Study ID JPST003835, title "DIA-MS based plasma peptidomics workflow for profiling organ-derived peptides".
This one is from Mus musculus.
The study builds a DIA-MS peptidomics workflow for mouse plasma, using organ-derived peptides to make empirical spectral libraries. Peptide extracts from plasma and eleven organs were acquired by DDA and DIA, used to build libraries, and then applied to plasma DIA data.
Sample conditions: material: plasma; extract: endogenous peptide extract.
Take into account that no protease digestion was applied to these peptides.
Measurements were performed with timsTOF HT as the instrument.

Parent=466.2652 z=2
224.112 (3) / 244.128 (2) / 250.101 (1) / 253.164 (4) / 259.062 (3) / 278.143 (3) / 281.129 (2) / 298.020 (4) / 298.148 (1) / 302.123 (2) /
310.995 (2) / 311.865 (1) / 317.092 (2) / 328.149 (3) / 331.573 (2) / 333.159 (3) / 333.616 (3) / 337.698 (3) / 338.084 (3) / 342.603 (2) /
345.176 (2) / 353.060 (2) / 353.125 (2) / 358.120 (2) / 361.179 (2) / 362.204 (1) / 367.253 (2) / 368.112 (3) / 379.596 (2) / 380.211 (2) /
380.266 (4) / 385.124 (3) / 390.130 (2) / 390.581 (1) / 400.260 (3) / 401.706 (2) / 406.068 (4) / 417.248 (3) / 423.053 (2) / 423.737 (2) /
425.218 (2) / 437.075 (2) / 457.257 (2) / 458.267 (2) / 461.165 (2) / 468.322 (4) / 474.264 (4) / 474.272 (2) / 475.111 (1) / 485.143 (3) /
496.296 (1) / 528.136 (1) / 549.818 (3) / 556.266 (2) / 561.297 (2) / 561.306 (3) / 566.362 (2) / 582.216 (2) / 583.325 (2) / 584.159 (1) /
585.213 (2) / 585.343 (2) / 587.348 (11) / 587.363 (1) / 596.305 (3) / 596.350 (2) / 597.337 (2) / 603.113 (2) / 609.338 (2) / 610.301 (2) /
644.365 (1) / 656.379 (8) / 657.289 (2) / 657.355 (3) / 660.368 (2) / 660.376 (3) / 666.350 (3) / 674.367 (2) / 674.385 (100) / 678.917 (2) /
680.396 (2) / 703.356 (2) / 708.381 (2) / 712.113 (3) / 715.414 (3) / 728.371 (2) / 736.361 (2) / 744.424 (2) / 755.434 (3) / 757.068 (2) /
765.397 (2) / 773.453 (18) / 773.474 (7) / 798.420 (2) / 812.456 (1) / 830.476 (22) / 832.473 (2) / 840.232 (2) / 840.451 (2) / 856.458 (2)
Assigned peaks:
y4 474.264
y5 +L 587.348
y6 +S 674.385
y6++ 337.698
y7 +V 773.453
y8 +G 830.476
b4 345.176
b5 +L 458.267
y6-H2O 656.379
y6-NH3 657.355
y7-H2O 755.434
y8-H2O 812.456
b6-H2O 596.350
b6-NH3 597.337
p-H2O++ 457.257
internal GVS 244.128
ID: TGVSLREGL
How sure: 99%
Molecular formula: C39H70N12O14
Explained intensity: 49%
Bonds covered: 5 of 8
From protein: Cytochrome c1, heme protein, mitochondrial (Cyc1, Q9D0M3)
Measured neutral mass: 930.516 Da